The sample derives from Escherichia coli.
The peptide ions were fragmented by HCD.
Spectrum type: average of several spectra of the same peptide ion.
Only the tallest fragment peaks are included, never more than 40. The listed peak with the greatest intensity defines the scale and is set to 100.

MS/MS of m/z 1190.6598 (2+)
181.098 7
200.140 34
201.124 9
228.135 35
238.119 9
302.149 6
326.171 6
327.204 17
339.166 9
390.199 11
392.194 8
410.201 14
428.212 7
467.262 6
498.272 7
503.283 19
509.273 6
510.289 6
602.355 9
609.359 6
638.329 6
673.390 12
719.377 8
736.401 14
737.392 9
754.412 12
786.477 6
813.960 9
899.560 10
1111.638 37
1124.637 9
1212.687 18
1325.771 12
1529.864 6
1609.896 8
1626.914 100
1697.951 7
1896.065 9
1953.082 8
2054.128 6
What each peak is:
- 390.199: y(3)
- 503.283: y(4)
- 602.355: y(5)
- 673.390: y(6)
- 786.477: y(7)
- 899.560: y(8)
- 1111.638: y(10)
- 1212.687: y(11)
- 1325.771: y(12)
- 1529.864: y(14)
- 1626.914: y(15)
- 813.960: y(15)++
- 1697.951: y(16)
- 1896.065: y(18)
- 1953.082: y(19)
- 2054.128: y(20)
- 228.135: b(2)
- 327.204: b(3)
- 754.412: b(8)
- 1609.896: y(15)-NH3
- 1124.637: y(22)-H2O++
- 467.262: b(5)-H2O
- 736.401: b(8)-H2O
- 737.392: b(8)-NH3
- 200.140: a(2)
- 201.124: int VT
- 302.149: int PGF
- 326.171: int PDL
- 510.289: int PDLLA
- 609.359: int PDLLAV
Call: NIVTGPTAPGFLTPDLLAVLNEK
Reliability: high
Bonds covered: 16 of 22 | Protein: Hydroxylamine reductase (hcp, P75825) | Location: 509-531 | Residues the ladder does not order: N1-I2, P6-T7, G10-F11, P14-D15, N21-K23